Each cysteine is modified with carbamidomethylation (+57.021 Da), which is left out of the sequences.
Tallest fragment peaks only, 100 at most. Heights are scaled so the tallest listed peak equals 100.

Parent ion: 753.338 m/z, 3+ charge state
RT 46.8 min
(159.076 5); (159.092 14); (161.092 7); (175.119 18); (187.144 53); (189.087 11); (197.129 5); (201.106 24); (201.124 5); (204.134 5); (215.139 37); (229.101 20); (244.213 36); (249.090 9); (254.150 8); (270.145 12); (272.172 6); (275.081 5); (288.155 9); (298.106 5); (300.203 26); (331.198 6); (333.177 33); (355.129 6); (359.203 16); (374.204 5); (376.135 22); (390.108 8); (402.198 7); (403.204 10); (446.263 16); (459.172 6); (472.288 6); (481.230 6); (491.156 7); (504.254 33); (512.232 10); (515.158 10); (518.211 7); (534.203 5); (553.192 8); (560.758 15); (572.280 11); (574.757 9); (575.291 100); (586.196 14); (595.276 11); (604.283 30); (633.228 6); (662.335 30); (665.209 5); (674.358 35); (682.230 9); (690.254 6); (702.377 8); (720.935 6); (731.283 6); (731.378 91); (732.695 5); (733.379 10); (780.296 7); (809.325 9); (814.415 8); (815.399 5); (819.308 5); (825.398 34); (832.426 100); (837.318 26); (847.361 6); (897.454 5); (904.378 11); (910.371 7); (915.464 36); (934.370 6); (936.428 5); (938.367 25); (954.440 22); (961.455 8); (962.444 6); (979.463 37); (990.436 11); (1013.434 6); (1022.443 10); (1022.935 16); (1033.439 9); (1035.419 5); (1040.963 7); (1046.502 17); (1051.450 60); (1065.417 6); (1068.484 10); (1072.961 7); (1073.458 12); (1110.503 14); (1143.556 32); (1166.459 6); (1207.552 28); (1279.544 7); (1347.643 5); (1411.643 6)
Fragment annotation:
  159.076 TG internal
  175.119 y1
  187.144 a2
  197.129 b2-H2O
  201.106 PM-CO internal
  215.139 b2
  229.101 PM internal
  249.090 M(ox)T internal
  254.150 b3-H2O
  275.081 GGC internal
  376.135 PMM(ox) internal
  390.108 GGCD internal
  403.204 y3
  481.230 y9-H2O++
  504.254 y4
  534.203 PMM(ox)TG internal
  572.280 y11-CH4SO++
  574.757 b11++
  575.291 y5
  595.276 y11-H2O++
  604.283 y11++
  674.358 y6
  731.378 y7
  814.415 y8-H2O
  815.399 y8-NH3
  832.426 y8
  847.361 b8
  904.378 b9
  915.464 y9-CH4SO
  961.455 y9-H2O
  962.444 y9-NH3
  979.463 y9
  990.436 y19-CH4SO++
  1013.434 y19-H2O++
  1022.443 y19++
  1022.935 y19++ 13C
  1033.439 b10-H2O
  1040.963 y20-CH4SO++
  1046.502 y10-CH4SO
  1051.450 b10
  1072.961 y20++
  1073.458 y20++ 13C
  1110.503 y10
  1143.556 y11-CH4SO
  1207.552 y11
  1279.544 b12
  1347.643 y13-CH4SO
  1411.643 y13
Assignment: ITGGCDKDGFPMM(ox)TGVATNNR
How sure: near certain
Modified residues: oxidation on M13 | Elemental formula: C91H148N28O33S3 | Matched intensity: 64% | Measured neutral mass: 2256.992 Da

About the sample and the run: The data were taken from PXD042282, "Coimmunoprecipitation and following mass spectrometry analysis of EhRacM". Organism: Entamoeba histolytica HM-1:IMSS. The sample: strain: HM-1:IMSS; material: trophozoites; genotype: empty vector (pEhEx-HA mock); treatment: DSP crosslinking; medium: BIS medium; extract: anti-HA co-immunoprecipitation eluate. Protein cleavage by trypsin. Acquisition instrument: Orbitrap Fusion Lumos.